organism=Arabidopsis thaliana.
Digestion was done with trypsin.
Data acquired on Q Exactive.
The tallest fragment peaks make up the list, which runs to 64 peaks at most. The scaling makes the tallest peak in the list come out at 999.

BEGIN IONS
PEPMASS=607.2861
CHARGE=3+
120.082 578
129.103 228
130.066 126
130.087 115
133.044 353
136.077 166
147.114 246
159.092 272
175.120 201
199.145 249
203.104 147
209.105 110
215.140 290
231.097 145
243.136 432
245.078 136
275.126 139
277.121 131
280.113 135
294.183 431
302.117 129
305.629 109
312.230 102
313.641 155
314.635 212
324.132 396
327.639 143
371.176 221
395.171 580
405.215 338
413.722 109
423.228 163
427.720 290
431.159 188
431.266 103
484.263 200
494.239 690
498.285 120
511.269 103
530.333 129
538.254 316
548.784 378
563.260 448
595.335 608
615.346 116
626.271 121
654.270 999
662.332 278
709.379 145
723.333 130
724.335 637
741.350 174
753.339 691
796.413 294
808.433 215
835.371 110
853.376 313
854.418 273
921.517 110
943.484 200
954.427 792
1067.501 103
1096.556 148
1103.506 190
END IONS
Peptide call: DAHAVC[+57.0215]VLTEWDEFK
Conf.: 0.98
Also possible: none in contention
Mods: carbamidomethylation on C6
Formula: C81H118N20O26S
Mass error: +6.5 ppm
Cleavages seen: 12 of 14
From protein: UDP-glucose 6-dehydrogenase 4 (UGD4, Q9FM01)
Position in protein: 412-426
Protein's organism: Arabidopsis thaliana
Precursor neutral mass: 1818.836 Da
Order taken from the database: D1-H3
Interpreted peaks: 147.114 (y1); 294.183 (y2); 423.228 (y3); 538.254 (y4); 724.335 (y5); 853.376 (y6); 954.427 (y7); 324.132 (b3); 395.171 (b4); 494.239 (b5); 654.270 (b6); 327.639 (b6(2+)); 753.339 (b7); 129.103 (y1-H2O); 130.087 (y1-NH3); 405.215 (y3-H2O); 835.371 (y6-H2O); 626.271 (a6); 203.104 (int. TE-CO); 209.105 (int. AH); 215.140 (int. LT); 231.097 (int. TE); 245.078 (int. DE); 277.121 (int. EF); 302.117 (int. WD); 431.159 (int. EWD); 120.082 (imm. F); 133.044 (imm. C(cam)); 159.092 (imm. W)